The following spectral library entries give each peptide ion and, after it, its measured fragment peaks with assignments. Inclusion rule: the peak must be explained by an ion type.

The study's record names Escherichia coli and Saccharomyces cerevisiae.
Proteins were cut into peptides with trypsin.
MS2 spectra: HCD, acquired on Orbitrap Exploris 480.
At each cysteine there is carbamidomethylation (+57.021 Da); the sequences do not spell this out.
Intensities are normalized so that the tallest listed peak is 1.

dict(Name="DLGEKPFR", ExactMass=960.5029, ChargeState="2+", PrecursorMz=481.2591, ms2={175.118: (0.19, "y1+"), 187.072: (0.07, "internal GE"), 201.123: (1.00, "a2+"), 229.119: (0.14, "b2+"), 286.141: (0.10, "b3+"), 367.202: (0.35, "y6++"), 402.212: (0.05, "y3-NH3+"), 419.241: (0.48, "y3+"), 423.745: (0.23, "y7++"), 472.253: (0.04, "p-H2O++"), 472.746: (0.07, "p-NH3++"), 547.334: (0.34, "y4+"), 676.372: (0.12, "y5+"), 716.382: (0.06, "y6-NH3+"), 733.400: (0.82, "y6+")})
Chance of being right: 99%

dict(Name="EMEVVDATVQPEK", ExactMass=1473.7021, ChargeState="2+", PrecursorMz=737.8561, ms2={129.102: (0.20, "y1-H2O+"), 233.095: (0.58, "a2+"), 243.080: (0.39, "b2-H2O+"), 261.090: (0.46, "b2+"), 372.123: (0.64, "b3-H2O+"), 373.207: (1.00, "y3+"), 390.133: (0.48, "b3+"), 484.241: (0.35, "y4-NH3+"), 489.201: (0.20, "b4+"), 501.273: (0.27, "y4+"), 887.445: (0.60, "y8+"), 986.513: (0.69, "y9+")})
Chance of being right: 99%

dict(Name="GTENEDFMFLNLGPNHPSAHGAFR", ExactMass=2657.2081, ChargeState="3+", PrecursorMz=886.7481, ms2={131.082: (0.13, "a2+"), 141.066: (0.17, "b2-H2O+"), 159.076: (0.21, "b2+"), 175.119: (0.11, "y1+"), 226.082: (0.16, "internal EN-H2O"), 244.093: (0.18, "internal EN"), 260.124: (0.14, "a3+"), 270.109: (0.15, "b3-H2O+"), 279.117: (0.09, "internal FM"), 406.186: (0.10, "internal GPNH"), 450.250: (0.16, "y4+"), 490.248: (0.11, "y9++"), 587.295: (0.18, "y5+"), 595.794: (0.18, "y11++"), 624.308: (0.37, "y12++"), 680.847: (0.23, "y13++"), 737.867: (0.27, "y14++"), 794.416: (0.34, "y15++"), 794.916: (0.39, "y15++ M+1"), 842.427: (1.00, "y8+"), 867.941: (0.46, "y16++"), 933.463: (0.32, "y17++"), 979.479: (0.16, "y9+"), 1007.008: (0.24, "y18++"), 1056.011: (0.11, "y19-NH3++"), 1064.511: (0.14, "y19++"), 1065.008: (0.22, "y19++ M+1"), 1190.572: (0.27, "y11+"), 1247.596: (0.50, "y12+"), 1474.726: (0.16, "y14+")})
Chance of being right: 90%

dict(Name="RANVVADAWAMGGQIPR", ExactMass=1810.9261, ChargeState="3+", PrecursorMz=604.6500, ms2={159.092: (1.00, "imm. W"), 175.119: (0.09, "y1+"), 255.145: (0.09, "y2-NH3+"), 270.666: (0.11, "b5++"), 272.172: (0.23, "y2+"), 363.699: (0.07, "b7++"), 441.257: (0.08, "b4+"), 540.325: (0.10, "b5+"), 570.336: (0.12, "y5+"), 627.358: (0.74, "y6+"), 726.389: (0.51, "b7+"), 758.397: (0.54, "y7+"), 797.426: (0.76, "b8+"), 829.436: (0.41, "y8+"), 983.510: (0.12, "b9+"), 1026.547: (0.08, "a10+"), 1054.543: (0.17, "b10+")})
Chance of being right: 99%

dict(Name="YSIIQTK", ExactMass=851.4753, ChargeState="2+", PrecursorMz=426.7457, ms2={136.076: (1.00, "imm. Y"), 173.128: (0.03, "internal SI-CO"), 201.124: (0.04, "internal SI"), 223.108: (0.21, "a2+"), 242.149: (0.05, "internal IQ"), 248.160: (0.10, "y2+"), 251.103: (0.05, "b2+"), 358.210: (0.06, "y3-H2O+"), 359.196: (0.09, "y3-NH3+"), 376.220: (0.10, "y3+"), 489.304: (0.15, "y4+"), 602.386: (0.11, "y5+"), 689.419: (0.17, "y6+")})
Chance of being right: 98%

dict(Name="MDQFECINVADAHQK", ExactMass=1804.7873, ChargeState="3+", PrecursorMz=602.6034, ms2={120.081: (0.30, "imm. F"), 129.102: (0.14, "y1-H2O+"), 133.043: (0.40, "imm. C(cam)"), 147.113: (0.13, "y1+"), 219.080: (0.16, "a2+"), 228.135: (0.13, "internal IN"), 244.093: (0.43, "internal DQ"), 247.074: (0.28, "b2+"), 275.170: (0.15, "y2+"), 277.119: (0.11, "internal FE"), 290.080: (0.13, "internal EC"), 375.132: (0.31, "b3+"), 412.235: (0.24, "y3+"), 437.146: (0.16, "internal FEC"), 483.267: (0.44, "y4+"), 522.204: (0.12, "b4+"), 598.293: (0.43, "y5+"), 651.244: (0.12, "b5+"), 669.331: (1.00, "y6+"), 768.399: (0.38, "y7+"), 811.275: (0.17, "b6+"), 865.417: (0.22, "y8-NH3+"), 882.441: (0.62, "y8+"), 995.527: (0.21, "y9+"), 1155.560: (0.12, "y10+")})
Chance of being right: 99%